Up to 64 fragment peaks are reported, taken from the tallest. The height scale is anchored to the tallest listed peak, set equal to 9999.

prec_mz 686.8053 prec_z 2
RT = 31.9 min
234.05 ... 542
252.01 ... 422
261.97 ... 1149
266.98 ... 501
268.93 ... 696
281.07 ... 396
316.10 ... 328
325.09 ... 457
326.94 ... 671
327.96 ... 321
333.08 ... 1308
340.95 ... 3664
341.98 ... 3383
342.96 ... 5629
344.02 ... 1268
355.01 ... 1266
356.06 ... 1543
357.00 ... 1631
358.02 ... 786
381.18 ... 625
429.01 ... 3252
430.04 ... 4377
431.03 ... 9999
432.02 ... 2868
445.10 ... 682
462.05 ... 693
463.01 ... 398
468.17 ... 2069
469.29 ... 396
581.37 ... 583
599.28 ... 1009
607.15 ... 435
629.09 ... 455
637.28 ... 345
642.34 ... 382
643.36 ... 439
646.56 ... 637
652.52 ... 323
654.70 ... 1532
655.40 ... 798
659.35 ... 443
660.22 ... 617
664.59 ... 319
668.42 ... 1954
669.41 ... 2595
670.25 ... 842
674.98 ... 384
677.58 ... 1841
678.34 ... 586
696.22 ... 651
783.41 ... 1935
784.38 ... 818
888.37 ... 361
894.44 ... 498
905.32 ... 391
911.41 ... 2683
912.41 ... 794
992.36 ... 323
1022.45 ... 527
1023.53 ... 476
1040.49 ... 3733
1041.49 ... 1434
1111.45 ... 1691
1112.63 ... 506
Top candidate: M(ox)NAEQSDLSFSK - very strong
Error: -1.2 ppm
Share of listed intensity explained: 32%
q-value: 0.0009
Measured neutral mass: 1371.596 Da
Peak assignments:
  381.18 y3
  468.17 y4
  581.37 y5
  696.22 y6
  783.41 y7
  911.41 y8
  1040.49 y9
  1111.45 y10
  261.97 b2
  333.08 b3
  462.05 b4
  905.32 b8
  992.36 b9
  894.44 y8-NH3
  1022.45 y9-H2O
  316.10 b3-NH3
  445.10 b4-NH3
  659.35 b6-H2O
  660.22 b6-NH3
  888.37 b8-NH3
  677.58 prec-H2O++
  469.29 y4 isotope
  784.38 y7 isotope
  912.41 y8 isotope
  1041.49 y9 isotope
  1112.63 y10 isotope

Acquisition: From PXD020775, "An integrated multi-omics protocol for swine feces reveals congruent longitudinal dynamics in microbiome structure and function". Sample organism: Sus scrofa domesticus. A multi-omics pipeline (16S rRNA gene sequencing, metaproteomics, metabolomics) was developed for deep-frozen swine feces to follow the healthy fecal microbiome of three mock-infected pigs over 30 days. This dataset holds the metaproteome of one fecal sample from day 30, separated on a gel lane cut into 10 slices. Recorded for this sample: strain: German landrace; material: feces; health: healthy; time: day 30; extract: TRIzol protein extract, in-gel tryptic digest; fraction: gel slice 02. Digestion: trypsin. The fragmentation method was CID, and the measurements were made on LTQ Orbitrap Velos. Fragment tolerance: 0.5 m/z.